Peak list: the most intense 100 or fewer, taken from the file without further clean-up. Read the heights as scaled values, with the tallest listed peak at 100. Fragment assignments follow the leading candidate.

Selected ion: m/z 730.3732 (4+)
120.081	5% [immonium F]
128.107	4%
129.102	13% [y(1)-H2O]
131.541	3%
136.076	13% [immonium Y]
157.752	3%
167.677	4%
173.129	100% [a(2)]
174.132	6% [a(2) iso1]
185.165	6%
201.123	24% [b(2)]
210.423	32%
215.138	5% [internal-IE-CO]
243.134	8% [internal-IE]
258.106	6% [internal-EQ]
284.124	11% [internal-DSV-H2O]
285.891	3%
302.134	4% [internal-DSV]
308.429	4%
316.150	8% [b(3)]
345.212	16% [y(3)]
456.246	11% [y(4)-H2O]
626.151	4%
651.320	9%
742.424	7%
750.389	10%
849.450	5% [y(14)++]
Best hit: SIDSVIEQYVSVVRPM[Oxidation]HNQFVEPTK
Confidence: 60%
Not ruled out: nothing close
Precursor neutral mass: 2917.464 Da

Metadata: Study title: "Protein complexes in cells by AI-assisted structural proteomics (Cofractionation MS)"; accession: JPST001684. The sample material stems from Bacillus subtilis subsp. subtilis str. 168. Digestion was done with trypsin. Instrument | Q Exactive.